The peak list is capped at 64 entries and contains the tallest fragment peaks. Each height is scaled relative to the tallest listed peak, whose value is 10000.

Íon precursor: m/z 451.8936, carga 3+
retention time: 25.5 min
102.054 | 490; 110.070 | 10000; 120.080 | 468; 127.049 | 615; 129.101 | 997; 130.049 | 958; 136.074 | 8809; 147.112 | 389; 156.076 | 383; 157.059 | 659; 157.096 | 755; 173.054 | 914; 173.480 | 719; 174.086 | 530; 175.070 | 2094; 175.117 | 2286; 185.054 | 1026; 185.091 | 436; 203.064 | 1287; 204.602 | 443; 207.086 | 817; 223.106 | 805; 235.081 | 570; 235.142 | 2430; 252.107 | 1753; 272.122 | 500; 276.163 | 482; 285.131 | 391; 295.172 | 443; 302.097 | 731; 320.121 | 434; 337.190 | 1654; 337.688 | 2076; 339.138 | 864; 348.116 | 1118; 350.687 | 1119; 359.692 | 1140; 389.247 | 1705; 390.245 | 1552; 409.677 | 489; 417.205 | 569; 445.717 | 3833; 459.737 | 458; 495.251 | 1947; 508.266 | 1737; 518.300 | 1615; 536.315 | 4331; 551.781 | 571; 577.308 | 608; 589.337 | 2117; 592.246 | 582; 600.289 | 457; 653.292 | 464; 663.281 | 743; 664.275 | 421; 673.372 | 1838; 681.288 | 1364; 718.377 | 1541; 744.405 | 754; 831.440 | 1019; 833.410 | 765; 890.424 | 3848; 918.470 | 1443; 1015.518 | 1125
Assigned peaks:
- 175.117: y1 +R
- 276.163: y2 +T
- 389.247: y3 +L
- 536.315: y4 +F
- 673.372: y5 +H
- 337.190: y5++
- 744.405: y6 +A
- 831.440: y7 +S
- 918.470: y8 +S
- 459.737: y8++
- 1015.518: y9 +P
- 508.266: y9++
- 551.781: y10++ +S
- 252.107: b2 +HN
- 339.138: b3 +S
- 681.288: b7
- 409.677: b8++ +H
- 518.300: y4-H2O
- 600.289: y11-NH3++
- 235.081: b2-NH3
- 592.246: b6-H2O
- 663.281: b7-H2O
- 653.292: a7
- 157.059: SS-H2O internal
- 157.096: SP-CO internal
- 175.070: SS internal
- 185.091: SP internal
- 272.122: SPS internal
- 285.131: HF internal
- 110.070: immonium H
- 120.080: immonium F
Best hit: HNSPSSAHFLTR [almost certain, 99%]
PTMs: none; Chemical formula: C58H88N20O18; Calculated mass: 1352.6585 Da; Backbone bonds with an ion: 10 of 11; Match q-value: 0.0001; Stretches of unproven order: H1-N2

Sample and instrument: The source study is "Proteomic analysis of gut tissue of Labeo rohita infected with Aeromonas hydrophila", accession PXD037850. Species sampled: Labeo rohita. Experimental condition: material: intestine tissue; treatment: vehicle (PBS injection); time: 48 hours post infection. The proteins had been digested by trypsin. The instrument was Orbitrap Fusion, and the fragmentation method was HCD.